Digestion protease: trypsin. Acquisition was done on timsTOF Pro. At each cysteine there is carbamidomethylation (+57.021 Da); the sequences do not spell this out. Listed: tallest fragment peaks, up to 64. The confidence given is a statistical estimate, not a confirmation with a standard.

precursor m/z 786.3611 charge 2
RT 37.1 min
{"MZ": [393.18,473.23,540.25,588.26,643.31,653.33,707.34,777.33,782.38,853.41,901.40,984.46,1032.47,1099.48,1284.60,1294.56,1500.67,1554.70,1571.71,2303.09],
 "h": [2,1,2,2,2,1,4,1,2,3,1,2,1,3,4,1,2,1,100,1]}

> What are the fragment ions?
y3 = 393.18, y4 = 540.25, y5 = 653.33, y6 = 782.38, y7 = 853.41, y8 = 984.46, y9 = 1099.48, y11 = 1284.60, y12^2+ = 707.34, y13 = 1500.67, b5 = 473.23, b6 = 588.26, b10 = 1032.47, b12 = 1294.56, parent = 1571.71

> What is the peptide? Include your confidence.
- ASEGKDMAELFDMK: very strong

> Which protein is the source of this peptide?
Dihydroorotase (SAMN05444388_105193, A0A1M5P0L5), residues 129 to 142.

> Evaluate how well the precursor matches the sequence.
With a calculated m/z of 786.3576, the error comes to +4.4 ppm.